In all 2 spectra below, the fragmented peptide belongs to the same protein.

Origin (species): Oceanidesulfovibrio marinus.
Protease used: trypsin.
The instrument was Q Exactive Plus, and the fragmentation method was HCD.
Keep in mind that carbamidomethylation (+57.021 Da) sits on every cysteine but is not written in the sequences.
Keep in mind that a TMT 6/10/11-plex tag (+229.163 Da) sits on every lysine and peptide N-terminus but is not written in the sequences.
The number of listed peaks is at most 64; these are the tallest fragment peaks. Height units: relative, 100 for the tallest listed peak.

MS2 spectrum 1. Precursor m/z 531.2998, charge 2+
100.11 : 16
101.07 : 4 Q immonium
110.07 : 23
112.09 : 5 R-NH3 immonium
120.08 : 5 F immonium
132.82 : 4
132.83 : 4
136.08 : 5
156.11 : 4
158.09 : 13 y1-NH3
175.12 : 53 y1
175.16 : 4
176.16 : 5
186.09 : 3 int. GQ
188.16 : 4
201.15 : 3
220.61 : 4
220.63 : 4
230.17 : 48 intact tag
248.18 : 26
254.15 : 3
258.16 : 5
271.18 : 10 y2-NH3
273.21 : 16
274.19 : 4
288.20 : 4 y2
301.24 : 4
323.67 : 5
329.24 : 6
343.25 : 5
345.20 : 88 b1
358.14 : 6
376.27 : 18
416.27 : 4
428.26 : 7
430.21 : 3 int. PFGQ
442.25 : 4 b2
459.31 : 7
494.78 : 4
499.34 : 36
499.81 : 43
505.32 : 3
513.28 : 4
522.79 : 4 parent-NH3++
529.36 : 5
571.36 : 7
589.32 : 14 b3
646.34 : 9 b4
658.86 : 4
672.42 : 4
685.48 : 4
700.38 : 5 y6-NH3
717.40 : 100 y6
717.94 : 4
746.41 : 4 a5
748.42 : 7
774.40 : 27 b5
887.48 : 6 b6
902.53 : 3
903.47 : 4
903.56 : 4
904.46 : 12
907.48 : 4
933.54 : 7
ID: DPFGQIR
Confidence in the match: 99%

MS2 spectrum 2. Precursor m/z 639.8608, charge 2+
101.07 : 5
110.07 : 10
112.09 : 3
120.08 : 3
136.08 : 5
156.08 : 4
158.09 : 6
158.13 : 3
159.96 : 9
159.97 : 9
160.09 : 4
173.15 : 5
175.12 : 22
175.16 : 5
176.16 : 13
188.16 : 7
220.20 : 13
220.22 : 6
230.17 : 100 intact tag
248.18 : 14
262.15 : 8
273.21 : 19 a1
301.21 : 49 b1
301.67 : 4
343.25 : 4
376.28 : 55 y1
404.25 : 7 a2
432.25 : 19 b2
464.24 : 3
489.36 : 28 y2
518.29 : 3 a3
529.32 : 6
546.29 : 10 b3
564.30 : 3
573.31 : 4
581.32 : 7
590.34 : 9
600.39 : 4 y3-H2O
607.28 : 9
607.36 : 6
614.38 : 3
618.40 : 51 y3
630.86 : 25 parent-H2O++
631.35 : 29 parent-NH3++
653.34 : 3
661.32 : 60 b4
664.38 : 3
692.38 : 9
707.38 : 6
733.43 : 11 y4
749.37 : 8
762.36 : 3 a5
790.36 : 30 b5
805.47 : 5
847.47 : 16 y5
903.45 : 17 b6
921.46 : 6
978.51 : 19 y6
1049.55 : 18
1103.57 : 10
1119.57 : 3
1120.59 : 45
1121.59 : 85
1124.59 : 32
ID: AMNDEIK
Confidence in the match: 99%

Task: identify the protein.
Outer membrane protein assembly factor BamA (bamA, A0A6P1ZCM2).

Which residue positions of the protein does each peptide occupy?
AMNDEIK (197-203), DPFGQIR (797-803).

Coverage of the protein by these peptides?
That is 14 of 892 residues, so 2%.